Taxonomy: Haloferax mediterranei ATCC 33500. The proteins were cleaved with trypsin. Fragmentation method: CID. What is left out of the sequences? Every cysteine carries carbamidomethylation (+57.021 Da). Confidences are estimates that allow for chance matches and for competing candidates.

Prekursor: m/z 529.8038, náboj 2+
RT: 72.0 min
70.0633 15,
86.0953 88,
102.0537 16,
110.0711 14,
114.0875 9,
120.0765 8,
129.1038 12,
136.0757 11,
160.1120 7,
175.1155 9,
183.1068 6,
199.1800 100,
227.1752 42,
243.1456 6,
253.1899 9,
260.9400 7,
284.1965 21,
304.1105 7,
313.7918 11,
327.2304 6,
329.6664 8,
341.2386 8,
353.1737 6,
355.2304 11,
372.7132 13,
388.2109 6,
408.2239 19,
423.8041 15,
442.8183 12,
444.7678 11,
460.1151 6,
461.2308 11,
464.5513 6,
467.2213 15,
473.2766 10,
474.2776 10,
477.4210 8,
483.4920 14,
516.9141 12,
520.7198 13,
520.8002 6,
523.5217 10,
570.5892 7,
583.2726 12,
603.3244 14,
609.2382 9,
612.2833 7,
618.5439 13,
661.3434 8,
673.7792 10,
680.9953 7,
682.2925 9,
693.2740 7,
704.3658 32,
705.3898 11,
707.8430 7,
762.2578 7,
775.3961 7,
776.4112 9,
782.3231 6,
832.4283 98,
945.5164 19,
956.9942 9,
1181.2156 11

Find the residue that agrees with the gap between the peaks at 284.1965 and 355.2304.
Gap of 71.0339 observed, consistent with residue mass 71.0371 for alanine (A).

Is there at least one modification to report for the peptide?
Nope.

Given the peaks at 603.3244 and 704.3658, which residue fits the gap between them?
A residue mass of 101.0477, that of threonine (T), matches the observed gap of 101.0414.

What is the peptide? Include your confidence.
  LLGATEWLR (0.99)

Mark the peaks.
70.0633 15 ?,
86.0953 88 Imm-L/I,
102.0537 16 Imm-E,
110.0711 14 ?,
114.0875 9 ?,
120.0765 8 ?,
129.1038 12 ?,
136.0757 11 ?,
160.1120 7 ?,
175.1155 9 y1,
183.1068 6 ?,
199.1800 100 a2,
227.1752 42 b2,
243.1456 6 ?,
253.1899 9 ?,
260.9400 7 ?,
284.1965 21 b3,
304.1105 7 ?,
313.7918 11 ?,
327.2304 6 ?,
329.6664 8 ?,
341.2386 8 ?,
353.1737 6 ?,
355.2304 11 b4,
372.7132 13 ?,
388.2109 6 y6^2+,
408.2239 19 ?,
423.8041 15 ?,
442.8183 12 ?,
444.7678 11 ?,
460.1151 6 ?,
461.2308 11 ?,
464.5513 6 ?,
467.2213 15 ?,
473.2766 10 ?,
474.2776 10 y3,
477.4210 8 ?,
483.4920 14 ?,
516.9141 12 ?,
520.7198 13 ?,
520.8002 6 p-18^2+,
523.5217 10 ?,
570.5892 7 ?,
583.2726 12 ?,
603.3244 14 y4,
609.2382 9 ?,
612.2833 7 ?,
618.5439 13 ?,
661.3434 8 ?,
673.7792 10 ?,
680.9953 7 ?,
682.2925 9 ?,
693.2740 7 ?,
704.3658 32 y5,
705.3898 11 ?,
707.8430 7 ?,
762.2578 7 ?,
775.3961 7 y6,
776.4112 9 ?,
782.3231 6 ?,
832.4283 98 y7,
945.5164 19 y8,
956.9942 9 ?,
1181.2156 11 ?

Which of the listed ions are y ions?
y1, y3, y4, y5, y6, y7 and y8.

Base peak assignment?
The peak at m/z 199.1800 belongs to a2, i.e. the first 2 residues (LL), charge 1+, minus CO.

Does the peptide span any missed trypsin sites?
Count: 0.